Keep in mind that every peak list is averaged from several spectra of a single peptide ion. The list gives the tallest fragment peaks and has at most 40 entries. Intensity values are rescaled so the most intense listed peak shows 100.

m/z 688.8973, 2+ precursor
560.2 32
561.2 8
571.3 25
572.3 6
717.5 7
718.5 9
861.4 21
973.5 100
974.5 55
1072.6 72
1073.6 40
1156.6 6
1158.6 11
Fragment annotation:
571.3 y5
572.3 y5 13C
717.5 b4-H2O
973.5 y9
974.5 y9 13C
Peptide call: (+304.21)-VLSMAPGLER, strong, 90%
PTMs: an iTRAQ 8-plex tag on the N-terminus
Theoretical neutral mass: 1375.7800 Da
Residues the ladder does not order: L2-A5, P6-R10

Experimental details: Taxon: Arabidopsis thaliana. The fragmentation method was CID. The fragment scans are low resolution (about ±0.5 m/z).